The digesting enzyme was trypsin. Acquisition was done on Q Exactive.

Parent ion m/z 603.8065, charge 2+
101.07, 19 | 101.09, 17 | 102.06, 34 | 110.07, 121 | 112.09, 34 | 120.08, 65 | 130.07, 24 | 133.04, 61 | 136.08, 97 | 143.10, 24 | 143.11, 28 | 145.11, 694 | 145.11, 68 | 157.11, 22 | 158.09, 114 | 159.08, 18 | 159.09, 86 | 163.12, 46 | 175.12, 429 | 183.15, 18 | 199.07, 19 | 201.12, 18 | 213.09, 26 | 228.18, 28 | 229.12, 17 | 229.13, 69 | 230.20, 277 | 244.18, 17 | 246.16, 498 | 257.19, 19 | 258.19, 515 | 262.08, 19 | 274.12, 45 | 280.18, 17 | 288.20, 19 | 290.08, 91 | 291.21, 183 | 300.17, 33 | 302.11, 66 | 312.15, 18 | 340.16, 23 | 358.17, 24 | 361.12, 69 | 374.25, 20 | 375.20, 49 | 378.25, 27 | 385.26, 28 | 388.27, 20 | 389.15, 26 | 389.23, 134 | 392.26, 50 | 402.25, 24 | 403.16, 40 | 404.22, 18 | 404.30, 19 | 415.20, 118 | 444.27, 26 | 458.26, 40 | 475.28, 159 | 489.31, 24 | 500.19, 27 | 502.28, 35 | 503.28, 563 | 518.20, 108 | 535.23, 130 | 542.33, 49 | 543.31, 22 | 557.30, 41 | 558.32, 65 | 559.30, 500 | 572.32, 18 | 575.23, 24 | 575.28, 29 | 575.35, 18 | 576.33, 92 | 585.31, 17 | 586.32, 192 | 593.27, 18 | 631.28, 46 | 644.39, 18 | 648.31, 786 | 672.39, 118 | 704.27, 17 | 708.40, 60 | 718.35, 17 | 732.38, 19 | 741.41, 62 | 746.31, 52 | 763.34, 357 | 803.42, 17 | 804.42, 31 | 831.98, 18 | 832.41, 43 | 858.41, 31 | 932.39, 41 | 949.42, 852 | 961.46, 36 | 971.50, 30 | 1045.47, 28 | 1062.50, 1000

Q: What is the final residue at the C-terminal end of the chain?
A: Arginine [R].

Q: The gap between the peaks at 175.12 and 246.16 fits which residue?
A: The gap equals 71.04 and corresponds to alanine (A), which has a residue mass of 71.04.

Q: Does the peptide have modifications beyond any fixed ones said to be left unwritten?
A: The answer is yes: an iTRAQ 4-plex tag on the N-terminus and carbamidomethylation on C5.

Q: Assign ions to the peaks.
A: 949.42: y7, 648.31: y5, 145.11: tag ion, 258.19: b1, 559.30: b3, 246.16: y2, 175.12: y1, 763.34: y6, 230.20: a1, 535.23: y4, 672.39: b4, 415.20: WDI internal, 158.09: y1-NH3, 518.20: y4-NH3, 290.08: C(cam)E internal, 159.09: immonium W, 229.13: y2-NH3, 361.12: C(cam)EA internal, 302.11: WD internal, 133.04: immonium C(cam), 746.31: y6-NH3, 375.20: y3, 631.28: y5-NH3, 274.12: IC(cam) internal, 832.41: b5, 932.39: y7-NH3, 403.16: IC(cam)E internal, 961.46: b6, 112.09: immonium R-NH3, 102.06: immonium E, 804.42: a5, 389.15: DIC(cam) internal, 444.27: b2, 358.17: y3-NH3, 575.23: WDIC(cam) internal, 157.11: y1-H2O, 262.08: C(cam)E-CO internal, 644.39: a4, 201.12: DI-CO internal, 229.12: DI internal

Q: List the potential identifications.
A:
- (itraq4)-LWDIC(cam)EAR (99%)

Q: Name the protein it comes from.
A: Sperm flagellar protein 2 (Spef2, Q8C9J3), residues 1018 to 1025.

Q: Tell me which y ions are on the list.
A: y1, y2, y3, y4, y5, y6 and y7.

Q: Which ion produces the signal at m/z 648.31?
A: The ion y5 gives the peak at m/z 648.31; it corresponds to the last 5 residues (ICEAR), charge 1+.

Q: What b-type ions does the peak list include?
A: b1, b2, b3, b4, b5 and b6.